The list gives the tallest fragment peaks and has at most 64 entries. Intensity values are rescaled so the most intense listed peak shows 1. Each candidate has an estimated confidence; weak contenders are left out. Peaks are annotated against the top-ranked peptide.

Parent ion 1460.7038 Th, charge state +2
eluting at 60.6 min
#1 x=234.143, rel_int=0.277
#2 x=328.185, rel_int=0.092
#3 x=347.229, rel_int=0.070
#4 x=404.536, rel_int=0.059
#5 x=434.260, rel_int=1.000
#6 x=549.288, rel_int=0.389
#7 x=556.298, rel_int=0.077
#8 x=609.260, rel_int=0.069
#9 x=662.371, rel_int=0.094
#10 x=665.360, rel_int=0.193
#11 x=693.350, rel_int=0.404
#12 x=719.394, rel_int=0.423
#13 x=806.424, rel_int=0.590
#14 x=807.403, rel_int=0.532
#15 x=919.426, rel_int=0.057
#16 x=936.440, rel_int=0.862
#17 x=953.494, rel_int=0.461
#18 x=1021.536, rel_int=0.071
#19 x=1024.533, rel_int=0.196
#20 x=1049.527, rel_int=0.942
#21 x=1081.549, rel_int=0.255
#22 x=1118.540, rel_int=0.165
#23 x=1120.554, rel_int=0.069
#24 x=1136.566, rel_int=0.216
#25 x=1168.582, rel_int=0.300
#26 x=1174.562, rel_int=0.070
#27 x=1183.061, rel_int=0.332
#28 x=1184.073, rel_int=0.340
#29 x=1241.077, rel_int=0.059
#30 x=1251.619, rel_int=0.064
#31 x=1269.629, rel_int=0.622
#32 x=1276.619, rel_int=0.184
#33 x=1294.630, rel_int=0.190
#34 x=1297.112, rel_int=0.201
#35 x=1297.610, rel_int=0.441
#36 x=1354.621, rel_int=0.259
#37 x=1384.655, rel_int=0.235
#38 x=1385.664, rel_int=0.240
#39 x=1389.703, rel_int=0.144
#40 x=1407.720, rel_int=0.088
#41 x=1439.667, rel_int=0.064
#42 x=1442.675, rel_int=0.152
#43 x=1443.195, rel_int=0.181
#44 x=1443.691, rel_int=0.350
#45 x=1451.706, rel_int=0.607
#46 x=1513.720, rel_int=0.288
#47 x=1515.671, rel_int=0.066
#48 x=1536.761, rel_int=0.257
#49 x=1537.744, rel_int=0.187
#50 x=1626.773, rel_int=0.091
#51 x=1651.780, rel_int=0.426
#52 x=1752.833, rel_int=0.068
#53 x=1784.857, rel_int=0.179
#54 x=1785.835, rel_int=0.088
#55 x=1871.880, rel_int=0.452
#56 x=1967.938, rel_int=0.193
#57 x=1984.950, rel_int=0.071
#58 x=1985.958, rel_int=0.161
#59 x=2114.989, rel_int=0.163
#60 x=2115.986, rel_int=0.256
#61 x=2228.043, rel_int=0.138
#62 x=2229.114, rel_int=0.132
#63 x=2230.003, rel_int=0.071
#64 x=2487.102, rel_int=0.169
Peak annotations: y2 +SK at 234.143; y3 +L at 347.229; y4 +S at 434.260; y5 +D at 549.288; y6 +L at 662.371; y7 +G at 719.394; y8 +S at 806.424; y9 +F at 953.494; y10 +A at 1024.533; y11 +G at 1081.549; y12 +S at 1168.582; y13 +T at 1269.629; y14 +D at 1384.655; y15 +E at 1513.720; y16 +I at 1626.773; y18 +GT at 1784.857; y19 +S at 1871.880; y20 +I at 1984.950; y22 +NE at 2228.043; y23²⁺ +H at 1183.061; y25²⁺ +LD at 1297.112; y26²⁺ +D at 1354.621; b3 +VLD at 328.185; b5 +LD at 556.298; b6 +H at 693.350; b7 +N at 807.403; b8 +E at 936.440; b9 +I at 1049.527; b10 +S at 1136.566; b12 +GT at 1294.630; b13 +I at 1407.720; b14 +E at 1536.761; b15 +D at 1651.780; b16 +T at 1752.833; b19 +SGA at 1967.938; b20 +F at 2114.989; y13-H2O at 1251.619; y23-NH3²⁺ at 1174.562; b8-NH3 at 919.426; b10-H2O at 1118.540; b12-H2O at 1276.619; b13-H2O at 1389.703; a6 at 665.360; a9 at 1021.536; prec-H2O²⁺ at 1451.706; y25²⁺+i at 1297.610; y14+i at 1385.664; y20+i at 1985.958; b20+i at 2115.986
Sequences that fit: {"VLDLDHNEISGTIEDTSGAFSGLDSLSK": "very strong"}
PTMs: none | Intensity explained: 87% | Bonds covered: 23 of 27 | From protein: Leucine-rich repeats and immunoglobulin-like domains protein 1 (LRIG1, Q96JA1) | Taxon: Homo sapiens | Order not fixed by the main ion series: V1-L2, L4-D5, G11-T12, S27-K28

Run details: The sample was obtained from Homo sapiens. Digested with trypsin. Acquired with HCD fragmentation.